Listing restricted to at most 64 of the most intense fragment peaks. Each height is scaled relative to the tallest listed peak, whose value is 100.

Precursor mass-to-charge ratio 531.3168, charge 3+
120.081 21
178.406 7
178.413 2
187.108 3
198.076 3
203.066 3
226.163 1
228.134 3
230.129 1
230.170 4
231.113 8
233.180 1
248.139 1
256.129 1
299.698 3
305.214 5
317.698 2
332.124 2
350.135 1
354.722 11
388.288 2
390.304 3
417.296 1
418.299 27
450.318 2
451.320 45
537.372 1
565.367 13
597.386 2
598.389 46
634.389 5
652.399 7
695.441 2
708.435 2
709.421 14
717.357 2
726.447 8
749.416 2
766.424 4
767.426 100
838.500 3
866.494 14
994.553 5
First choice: [TMTpro]-LFSDVQFK[TMTpro]
P(correct): 99%
Other contenders: none
Mods: a TMTpro tag on the N-terminus and a TMTpro tag on K8; Explained intensity: 85%; Bond coverage: 7 of 7; Source protein: X-ray repair cross-complementing protein 6 (XRCC6, P12956); Order taken from the database: none
Peak assignments:
767.426,b4
598.389,y2
451.320,y1
418.299,b1
120.081,Imm-F
866.494,b5
709.421,y3-NH3
565.367,b2
726.447,y3
652.399,b3
305.214,cleaved tag
634.389,b3-H2O
994.553,b6
299.698,y2^2
390.304,a1
838.500,a5
203.066,internal-SD
228.134,internal-VQ
749.416,b4-H2O
332.124,internal-FSD-H2O
708.435,y3-H2O
537.372,a2
350.135,internal-FSD
226.163,y1^2

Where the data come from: Sample species: Homo sapiens. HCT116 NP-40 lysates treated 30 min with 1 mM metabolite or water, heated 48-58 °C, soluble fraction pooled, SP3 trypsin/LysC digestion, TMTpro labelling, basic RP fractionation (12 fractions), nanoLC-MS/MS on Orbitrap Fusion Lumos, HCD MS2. Experimental condition: strain: HCT116; material: cell lysate; extract: soluble fraction after 48-58 °C heat gradient; multiplexed treatments: water control, O-acetyl-ADP-ribose, ADP-ribose, nicotinamide, NAD, AMP (1 mM each). Digestion protease: trypsin. Measured on Orbitrap Fusion Lumos (HCD).